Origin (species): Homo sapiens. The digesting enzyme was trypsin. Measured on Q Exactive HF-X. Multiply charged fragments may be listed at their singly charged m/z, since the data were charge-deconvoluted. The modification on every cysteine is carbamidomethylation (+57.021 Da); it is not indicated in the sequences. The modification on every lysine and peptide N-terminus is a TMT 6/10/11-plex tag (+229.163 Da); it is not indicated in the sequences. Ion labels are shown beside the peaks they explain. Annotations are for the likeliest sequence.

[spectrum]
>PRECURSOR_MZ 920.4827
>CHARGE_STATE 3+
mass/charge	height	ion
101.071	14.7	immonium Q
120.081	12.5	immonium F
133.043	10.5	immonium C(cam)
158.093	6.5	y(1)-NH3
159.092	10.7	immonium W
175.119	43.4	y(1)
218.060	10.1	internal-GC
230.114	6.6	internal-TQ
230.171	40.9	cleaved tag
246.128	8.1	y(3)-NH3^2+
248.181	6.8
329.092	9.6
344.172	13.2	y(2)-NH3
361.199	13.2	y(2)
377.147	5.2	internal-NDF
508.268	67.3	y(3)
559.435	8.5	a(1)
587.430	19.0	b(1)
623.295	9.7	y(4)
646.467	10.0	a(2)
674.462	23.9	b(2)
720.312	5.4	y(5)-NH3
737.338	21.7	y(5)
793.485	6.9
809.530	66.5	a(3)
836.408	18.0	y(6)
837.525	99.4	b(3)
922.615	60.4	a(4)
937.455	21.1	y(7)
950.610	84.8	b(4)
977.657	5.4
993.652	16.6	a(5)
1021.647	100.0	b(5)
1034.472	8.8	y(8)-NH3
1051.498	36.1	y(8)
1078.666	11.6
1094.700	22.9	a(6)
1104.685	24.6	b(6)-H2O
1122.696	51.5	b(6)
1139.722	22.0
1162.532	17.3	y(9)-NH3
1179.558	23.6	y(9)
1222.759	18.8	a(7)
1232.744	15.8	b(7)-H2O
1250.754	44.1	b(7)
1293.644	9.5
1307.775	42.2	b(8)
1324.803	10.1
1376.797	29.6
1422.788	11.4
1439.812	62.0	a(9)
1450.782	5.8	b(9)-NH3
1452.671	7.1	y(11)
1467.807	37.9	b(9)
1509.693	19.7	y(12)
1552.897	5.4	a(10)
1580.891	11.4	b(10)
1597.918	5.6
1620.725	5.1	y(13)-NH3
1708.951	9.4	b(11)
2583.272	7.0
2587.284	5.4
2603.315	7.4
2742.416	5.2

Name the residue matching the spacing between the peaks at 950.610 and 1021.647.
Gap of 71.037 observed, consistent with residue mass 71.037 for alanine (A).

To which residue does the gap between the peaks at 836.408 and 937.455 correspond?
The two peaks differ by 101.047; this matches threonine (T), residue mass 101.048.

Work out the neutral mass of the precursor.
2758.426 Da, from (m/z − 1.00728) × 3.

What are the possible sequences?
KSYIATQGCLQNTVNDFWR (confidence 99%)

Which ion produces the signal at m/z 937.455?
The peak at m/z 937.455 is y(7): the last 7 residues (TVNDFWR), charge 1+.

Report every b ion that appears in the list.
b1, b2, b3, b4, b5, b6, b7, b8, b9, b10 and b11.

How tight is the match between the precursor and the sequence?
The mass error is -0.1 ppm, as the calculated m/z is 920.4828.

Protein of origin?
Tyrosine-protein phosphatase non-receptor type 11 (PTPN11, Q06124), residues 325 to 343.